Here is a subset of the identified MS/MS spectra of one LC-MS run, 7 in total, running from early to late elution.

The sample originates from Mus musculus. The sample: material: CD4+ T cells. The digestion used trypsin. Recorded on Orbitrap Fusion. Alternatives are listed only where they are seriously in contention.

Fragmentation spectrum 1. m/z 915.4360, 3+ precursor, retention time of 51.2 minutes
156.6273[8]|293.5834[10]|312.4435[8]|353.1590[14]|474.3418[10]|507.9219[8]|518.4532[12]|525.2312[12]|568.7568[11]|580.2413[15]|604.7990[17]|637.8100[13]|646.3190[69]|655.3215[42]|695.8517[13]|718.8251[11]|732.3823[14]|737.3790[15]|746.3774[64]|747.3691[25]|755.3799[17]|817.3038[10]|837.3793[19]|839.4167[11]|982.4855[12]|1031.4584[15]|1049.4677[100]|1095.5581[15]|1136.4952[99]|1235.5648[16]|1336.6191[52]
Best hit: TNHIGHTGYLNTVTVSPDGSLC(cm)ASGGK [90%]
Elemental formula: C115H182N34O42S
Order not shown by the fragments: T1-H3, I4-N11, P17-D18, G19-L21, C22-K27
What each peak is: 1049.47 y11 | 1136.50 y12 | 646.32 b12-H2O++ | 746.38 b14-H2O++ | 1336.62 y14 | 655.32 b12++ | 837.38 y9 | 604.80 b11++ | 755.38 b14++ | 1235.56 y13 | 1031.46 y11-H2O | 580.24 y6 | 353.16 b3 | 695.85 b13-H2O++ | 525.23 y11++ | 839.42 b16-H2O++ | 568.76 y12++

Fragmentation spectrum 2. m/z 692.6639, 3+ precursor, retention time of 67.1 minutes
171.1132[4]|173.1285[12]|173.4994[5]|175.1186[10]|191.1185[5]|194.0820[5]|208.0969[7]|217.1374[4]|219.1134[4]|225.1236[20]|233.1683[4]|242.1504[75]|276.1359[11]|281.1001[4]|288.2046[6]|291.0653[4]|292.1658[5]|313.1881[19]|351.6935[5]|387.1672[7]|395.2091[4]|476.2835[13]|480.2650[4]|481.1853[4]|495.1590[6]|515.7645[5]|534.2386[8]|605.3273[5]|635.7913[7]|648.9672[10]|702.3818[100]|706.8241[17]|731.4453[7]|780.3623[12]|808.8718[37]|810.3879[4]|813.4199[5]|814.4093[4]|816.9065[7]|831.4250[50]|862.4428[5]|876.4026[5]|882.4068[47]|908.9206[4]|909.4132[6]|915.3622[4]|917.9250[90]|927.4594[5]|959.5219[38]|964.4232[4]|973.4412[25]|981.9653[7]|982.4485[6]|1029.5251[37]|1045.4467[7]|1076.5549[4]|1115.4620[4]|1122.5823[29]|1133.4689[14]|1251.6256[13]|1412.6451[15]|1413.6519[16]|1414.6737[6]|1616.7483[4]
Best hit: LQAFGFC(cm)EYKEPESTLR [99%]
Elemental formula: C93H138N22O30S
Order not shown by the fragments: S14-T15
What each peak is: 702.38 y6 | 917.93 y15++ | 242.15 b2 | 831.43 y7 | 882.41 y14++ | 959.52 y8 | 808.87 y13++ | 1122.58 y9 | 973.44 y16-NH3++ | 225.12 b2-NH3 | 313.19 b3 | 706.82 y11++ | 1413.65 y11 iso1 | 1412.65 y11 | 1251.63 y10 | 476.28 y4 | 780.36 y12++ | 276.14 int. AFG | 175.12 y1 | 981.97 y16++ | 909.41 y15-NH3++ | 495.16 int. GFC(cm)E | 288.20 y2 | 351.69 y6++ | 813.42 y7-H2O | 605.33 y5 | 292.17 int. YK | 191.12 int. AF-CO | 219.11 int. AF | 291.07 int. C(cm)E | 908.92 y15-H2O++ | 480.27 y8++ | 1616.75 y13 | 814.41 y7-NH3

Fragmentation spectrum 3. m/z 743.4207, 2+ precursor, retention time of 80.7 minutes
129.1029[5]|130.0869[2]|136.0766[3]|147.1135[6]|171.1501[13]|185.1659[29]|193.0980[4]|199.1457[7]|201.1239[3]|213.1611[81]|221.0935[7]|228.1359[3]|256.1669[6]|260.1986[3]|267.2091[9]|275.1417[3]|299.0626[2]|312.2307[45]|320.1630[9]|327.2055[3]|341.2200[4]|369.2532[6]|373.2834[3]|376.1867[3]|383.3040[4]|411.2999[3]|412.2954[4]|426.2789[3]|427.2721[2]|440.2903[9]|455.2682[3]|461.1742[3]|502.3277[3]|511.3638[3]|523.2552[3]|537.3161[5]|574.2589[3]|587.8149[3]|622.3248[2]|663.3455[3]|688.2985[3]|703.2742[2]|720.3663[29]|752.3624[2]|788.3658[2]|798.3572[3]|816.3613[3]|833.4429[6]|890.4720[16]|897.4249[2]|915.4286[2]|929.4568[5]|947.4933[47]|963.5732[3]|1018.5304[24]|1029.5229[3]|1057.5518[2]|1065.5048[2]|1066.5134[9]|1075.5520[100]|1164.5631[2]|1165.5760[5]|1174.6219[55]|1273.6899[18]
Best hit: VLVVGAGGIGC(cm)ELLK [99%]
Elemental formula: C66H116N16O20S
Order not shown by the fragments: V1-L2
What each peak is: 1075.55 y11 | 213.16 b2 | 1174.62 y12 | 947.49 y9 | 312.23 b3 | 720.37 y6 | 185.17 a2 | 1018.53 y10 | 1273.69 y13 | 890.47 y8 | 171.15 int. VV-CO | 199.15 int. VV | 833.44 y7 | 147.11 y1 | 369.25 int. LVVG | 256.17 int. VVG | 129.10 y1-H2O | 383.30 a4 | 587.81 y12++ | 260.20 y2 | 411.30 b4 | 228.14 int. VGA | 461.17 int. IGC(cm)E | 663.35 y5 | 327.21 int. VVGA | 502.33 y4 | 373.28 y3 | 130.09 y1-NH3 | 1057.55 y11-H2O

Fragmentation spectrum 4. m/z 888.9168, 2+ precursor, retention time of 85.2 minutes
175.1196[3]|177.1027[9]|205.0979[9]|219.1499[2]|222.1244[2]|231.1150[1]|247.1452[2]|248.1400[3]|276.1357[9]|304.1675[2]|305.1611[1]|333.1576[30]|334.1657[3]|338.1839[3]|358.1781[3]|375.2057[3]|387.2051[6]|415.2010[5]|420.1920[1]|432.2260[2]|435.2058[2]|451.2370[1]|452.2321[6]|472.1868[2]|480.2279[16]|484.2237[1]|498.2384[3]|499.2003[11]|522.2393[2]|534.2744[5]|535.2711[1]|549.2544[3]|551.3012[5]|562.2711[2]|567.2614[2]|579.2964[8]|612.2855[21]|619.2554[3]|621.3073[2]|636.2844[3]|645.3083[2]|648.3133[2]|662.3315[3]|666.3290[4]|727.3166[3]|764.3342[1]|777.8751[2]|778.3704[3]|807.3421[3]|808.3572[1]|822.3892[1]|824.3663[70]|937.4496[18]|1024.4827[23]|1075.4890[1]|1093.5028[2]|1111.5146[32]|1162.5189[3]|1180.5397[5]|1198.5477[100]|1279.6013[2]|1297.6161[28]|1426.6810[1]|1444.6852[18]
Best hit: GFQFVSSSLPDIC(cm)YR [99%]
Elemental formula: C80H117N19O25S
Order not shown by the fragments: G1-F2
What each peak is: 1198.55 y10 | 824.37 y6 | 1111.51 y9 | 333.16 b3 | 1297.62 y11 | 1024.48 y8 | 612.29 y4 | 937.45 y7 | 1444.69 y12 | 480.23 b4 | 499.20 y3 | 177.10 a2 | 205.10 b2 | 276.14 int. FQ | 579.30 b5 | 452.23 a4 | 551.30 a5 | 1180.54 y10-H2O | 666.33 b6 | 175.12 y1 | 778.37 y13-NH3++ | 338.18 y2 | 248.14 int. FQ-CO | 727.32 y5 | 807.34 y6-NH3 | 375.21 int. QFV | 777.88 y13-H2O++ | 1093.50 y9-H2O | 219.15 int. FV-CO | 1279.60 y11-H2O | 562.27 b5-NH3 | 648.31 b6-H2O | 247.15 int. FV | 822.39 b8-H2O | 1426.68 y12-H2O | 305.16 a3

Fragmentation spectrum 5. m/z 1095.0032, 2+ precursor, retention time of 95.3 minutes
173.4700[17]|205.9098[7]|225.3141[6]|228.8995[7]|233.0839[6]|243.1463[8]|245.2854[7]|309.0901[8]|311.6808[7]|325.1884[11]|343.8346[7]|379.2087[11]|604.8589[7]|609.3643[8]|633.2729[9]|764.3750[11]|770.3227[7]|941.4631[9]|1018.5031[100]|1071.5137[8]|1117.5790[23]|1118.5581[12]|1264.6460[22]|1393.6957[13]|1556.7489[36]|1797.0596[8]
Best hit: FC(cm)PAGVYEFVPLEQGDGFR [90%]
Elemental formula: C101H141N23O30S
Order not shown by the fragments: F1-C2, P3-V6, P11-D16, G17-R19
What each peak is: 1018.50 y9 | 1556.75 y13 | 1117.58 y10 | 1264.65 y11 | 1393.70 y12 | 379.21 y3 | 325.19 int. PAGV | 633.27 b6 | 309.09 b2

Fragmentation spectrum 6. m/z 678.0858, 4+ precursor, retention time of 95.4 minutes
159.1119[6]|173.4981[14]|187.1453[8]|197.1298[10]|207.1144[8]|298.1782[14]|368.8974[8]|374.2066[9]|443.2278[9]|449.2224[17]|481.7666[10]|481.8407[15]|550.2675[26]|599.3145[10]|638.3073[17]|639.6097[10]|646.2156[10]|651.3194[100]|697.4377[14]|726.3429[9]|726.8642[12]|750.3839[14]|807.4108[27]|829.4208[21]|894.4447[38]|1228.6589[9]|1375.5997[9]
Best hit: LTTPTYGDLNHLVSATMSGVTTC(cm)LR [90%]
Elemental formula: C115H189N31O40S2
Order not shown by the fragments: L1-M17, C23-R25
What each peak is: 651.32 y5 | 894.44 y8 | 807.41 y7 | 550.27 y4 | 449.22 y3 | 298.18 b3-H2O | 750.38 y6 | 197.13 b2-H2O | 187.15 a2

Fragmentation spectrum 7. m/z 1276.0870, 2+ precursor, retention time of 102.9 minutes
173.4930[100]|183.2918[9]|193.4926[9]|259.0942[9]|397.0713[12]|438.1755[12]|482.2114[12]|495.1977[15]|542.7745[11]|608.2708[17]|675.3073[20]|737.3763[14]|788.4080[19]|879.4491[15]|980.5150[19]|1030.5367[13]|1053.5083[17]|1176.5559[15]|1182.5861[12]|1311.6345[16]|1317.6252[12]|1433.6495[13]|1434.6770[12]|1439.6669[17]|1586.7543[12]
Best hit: LC(cm)YVALDFEQEMATAASSSSLEK [90%]
Elemental formula: C109H171N25O41S2
Order not shown by the fragments: L1-Y3, V4-A5, L6-E9, M12-A13, S17-K23
What each peak is: 980.52 y10 | 1439.67 y14 | 608.27 b5 | 1311.63 y13 | 495.20 int. C(cm)YVA | 879.45 y9 | 737.38 y7 | 1182.59 y12 | 438.18 b3